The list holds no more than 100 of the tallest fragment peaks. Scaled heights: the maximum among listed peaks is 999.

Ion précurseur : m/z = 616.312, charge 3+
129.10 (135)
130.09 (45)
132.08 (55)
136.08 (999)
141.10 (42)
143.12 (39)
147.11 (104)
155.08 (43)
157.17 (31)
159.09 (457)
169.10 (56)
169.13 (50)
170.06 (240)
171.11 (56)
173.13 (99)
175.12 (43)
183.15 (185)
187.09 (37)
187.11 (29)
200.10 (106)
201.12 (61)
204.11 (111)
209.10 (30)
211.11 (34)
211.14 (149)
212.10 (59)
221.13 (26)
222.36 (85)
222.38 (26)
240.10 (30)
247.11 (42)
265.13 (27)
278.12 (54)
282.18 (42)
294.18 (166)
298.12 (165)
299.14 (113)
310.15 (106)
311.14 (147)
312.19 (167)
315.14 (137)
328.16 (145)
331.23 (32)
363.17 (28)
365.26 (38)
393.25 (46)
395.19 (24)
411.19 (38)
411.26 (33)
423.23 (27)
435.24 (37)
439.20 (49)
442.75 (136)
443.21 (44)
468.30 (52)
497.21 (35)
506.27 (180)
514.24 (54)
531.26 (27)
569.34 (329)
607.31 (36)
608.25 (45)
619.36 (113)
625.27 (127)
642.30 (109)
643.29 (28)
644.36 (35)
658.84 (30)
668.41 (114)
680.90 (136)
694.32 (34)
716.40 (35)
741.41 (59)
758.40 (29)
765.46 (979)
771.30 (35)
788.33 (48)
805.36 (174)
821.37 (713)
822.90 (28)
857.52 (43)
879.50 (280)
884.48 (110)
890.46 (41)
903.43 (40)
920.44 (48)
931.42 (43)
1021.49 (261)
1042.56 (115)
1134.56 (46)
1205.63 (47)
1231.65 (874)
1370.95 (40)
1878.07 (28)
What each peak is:
147.11,y1+
331.23,y3+
468.30,y4+
569.34,y5+
668.41,y6+
765.46,y7+
879.50,y8+
1042.56,y9+
1205.63,y10+
315.14,b2+
443.21,b3+
514.24,b4+
642.30,b5+
805.36,b6+
129.10,y1-H2O+
130.09,y1-NH3+
658.84,y11-NH3++
298.12,b2-NH3+
497.21,b4-NH3+
625.27,b5-NH3+
788.33,b6-NH3+
173.13,internal-VT-CO
200.10,internal-QA
201.12,internal-VT
209.10,internal-HA
212.10,internal-NP
278.12,internal-YN
310.15,internal-THA
328.16,internal-QQA
363.17,internal-AQY
423.23,internal-THAL
435.24,internal-PVTH
506.27,internal-PVTHA
619.36,internal-PVTHAL
136.08,immonium Y
159.09,immonium W
Top hit: WQQAQYYNPVTHALK - near certain, 99%
Mods: none
Molecular formula: C86H123N23O23
From protein: Dolichyl-diphosphooligosaccharide--protein glycosyltransferase subunit 1 (SMACR_05819, A0A8S8ZKJ2)
Location: 292-306
Protein's organism: Sordaria macrospora
Order not shown by the fragments: W1-Q2, A13-L14

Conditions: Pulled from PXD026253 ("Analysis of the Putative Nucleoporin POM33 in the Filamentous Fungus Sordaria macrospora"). The sample was prepared from Sordaria macrospora. Recorded for this sample: material: mycelium; medium: biomalt maize medium (BMM), liquid; time: 3 days growth; extract: anti-TagRFP-T pulldown, in-gel tryptic digest. Peptides were produced with trypsin as the protease. Source instrument: Q Exactive HF. Fragment peaks have been charge-reduced to 1+ wherever their charge could be determined.